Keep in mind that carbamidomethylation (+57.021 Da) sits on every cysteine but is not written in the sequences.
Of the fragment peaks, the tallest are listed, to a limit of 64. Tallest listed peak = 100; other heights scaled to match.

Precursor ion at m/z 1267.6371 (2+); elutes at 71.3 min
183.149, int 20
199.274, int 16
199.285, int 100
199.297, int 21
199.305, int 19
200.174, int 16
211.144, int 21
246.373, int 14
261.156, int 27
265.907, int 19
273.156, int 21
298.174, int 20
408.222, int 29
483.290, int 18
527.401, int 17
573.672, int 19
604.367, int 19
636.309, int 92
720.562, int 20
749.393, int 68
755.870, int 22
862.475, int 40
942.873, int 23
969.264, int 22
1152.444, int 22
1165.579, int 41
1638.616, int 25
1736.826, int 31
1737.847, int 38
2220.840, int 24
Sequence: TSVPLSGGVGGSLQETSDIINNFGGK (confidence 90%)
Precursor mass error: -2.5 ppm
Bond coverage: 7 of 25
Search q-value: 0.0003
Species: Schistosoma mansoni
Residues whose order the peaks leave open: T1-V9, G10-E15, T16-D18, G24-K26
Peaks accounted for: 261.156 (y3), 298.174 (int PLS), 408.222 (y4), 636.309 (y6), 749.393 (y7), 862.475 (y8), 1165.579 (y11), 1736.826 (y17)

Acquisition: Species: Schistosoma mansoni. Conditions of this sample: material: esophageal fragment of adult worm; time: adult, 45 days after mouse infection. Protease for the digest: trypsin. Instrument: Q Exactive HF.